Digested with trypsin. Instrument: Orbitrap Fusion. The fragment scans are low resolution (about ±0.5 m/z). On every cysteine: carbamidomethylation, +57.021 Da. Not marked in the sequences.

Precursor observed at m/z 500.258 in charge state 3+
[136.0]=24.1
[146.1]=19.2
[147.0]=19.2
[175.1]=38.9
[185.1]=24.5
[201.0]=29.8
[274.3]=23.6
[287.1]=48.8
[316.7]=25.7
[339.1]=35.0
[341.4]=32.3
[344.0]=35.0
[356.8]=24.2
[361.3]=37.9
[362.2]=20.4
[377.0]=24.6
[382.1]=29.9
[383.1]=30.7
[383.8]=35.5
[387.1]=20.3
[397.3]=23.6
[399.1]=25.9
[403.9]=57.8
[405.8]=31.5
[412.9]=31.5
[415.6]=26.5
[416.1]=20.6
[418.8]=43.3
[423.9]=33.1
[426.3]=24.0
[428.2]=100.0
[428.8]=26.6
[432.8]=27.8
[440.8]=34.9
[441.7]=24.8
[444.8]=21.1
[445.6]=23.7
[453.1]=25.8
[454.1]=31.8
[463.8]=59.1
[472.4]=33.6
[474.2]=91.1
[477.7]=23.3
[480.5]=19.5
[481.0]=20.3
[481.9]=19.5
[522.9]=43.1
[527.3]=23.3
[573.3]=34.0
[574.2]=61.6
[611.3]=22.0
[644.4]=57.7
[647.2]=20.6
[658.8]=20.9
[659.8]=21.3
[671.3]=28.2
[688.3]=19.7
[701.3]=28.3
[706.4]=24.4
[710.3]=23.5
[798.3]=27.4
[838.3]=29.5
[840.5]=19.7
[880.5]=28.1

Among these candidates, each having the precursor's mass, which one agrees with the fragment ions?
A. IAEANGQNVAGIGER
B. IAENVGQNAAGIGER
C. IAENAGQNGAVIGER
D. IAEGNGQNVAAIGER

Select C (IAENAGQNGAVIGER). b and y ions matched: 7 for A, 6 for B, 11 for C and 5 for D.

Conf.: 99%
Peak assignments: y1 at 175.1, y3 at 361.3, y4 at 474.2, y5 at 573.3, y6 at 644.4, y7 at 701.3, y9 2+ at 472.4, b2 at 185.1, b10 2+ at 463.8, y5 2+ or y2-NH3 at 287.1, b4 or b9 2+ at 428.2